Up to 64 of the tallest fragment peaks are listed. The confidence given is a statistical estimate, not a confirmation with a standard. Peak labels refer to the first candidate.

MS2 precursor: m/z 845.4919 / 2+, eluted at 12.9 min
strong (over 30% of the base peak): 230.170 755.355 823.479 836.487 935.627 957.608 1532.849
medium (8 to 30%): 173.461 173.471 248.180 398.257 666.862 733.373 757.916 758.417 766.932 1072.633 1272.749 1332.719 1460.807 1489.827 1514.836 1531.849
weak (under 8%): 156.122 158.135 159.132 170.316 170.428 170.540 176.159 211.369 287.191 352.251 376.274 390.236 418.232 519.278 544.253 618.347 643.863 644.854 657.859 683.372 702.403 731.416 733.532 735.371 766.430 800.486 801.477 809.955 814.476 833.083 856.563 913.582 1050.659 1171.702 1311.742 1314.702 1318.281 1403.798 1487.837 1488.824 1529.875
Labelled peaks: [(376.274, "y1 +K[TMT6plex]"), (733.532, "y2 +K[TMT6plex]"), (935.627, "y4 +TT"), (1072.633, "y5 +D[Cation:Na]"), (1171.702, "y6 +V"), (1272.749, "y7 +T"), (1403.798, "y8 +M"), (702.403, "y8²⁺"), (287.191, "b1 +[TMT6plex]-G"), (418.232, "b2 +M"), (519.278, "b3 +T"), (618.347, "b4 +V"), (755.355, "b5 +D[Cation:Na]"), (1314.702, "b8 +TTK[TMT6plex]"), (657.859, "b8²⁺"), (390.236, "a2"), (836.487, "p-H2O²⁺"), (230.170, "intact tag")]
Proposed peptide: [TMT6plex]-GMTVDTTK[TMT6plex]K[TMT6plex] with a sodium ion in place of a proton (+21.982 Da) (unlocalised)
Match probability: 0.90
Other possibilities: nothing close
Source protein: Glucanase (CTHT_0031000, G0S477)
Protein positions: 296-304
Species: Chaetomium thermophilum
Precursor neutral mass: 1688.969 Da

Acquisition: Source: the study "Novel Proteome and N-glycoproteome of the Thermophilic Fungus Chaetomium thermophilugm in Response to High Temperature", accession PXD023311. The sample was prepared from Thermochaetoides thermophila. Conditions of this sample: strain: CGMCC 3.17990; material: mycelium; medium: CCM medium; time: 3 days growth; temperature: 30, 50 and 55 °C mixed in one TMT set; fraction: 13. Protease used: trypsin. The measurements used Q Exactive Plus as the mass spectrometer and HCD for fragmentation.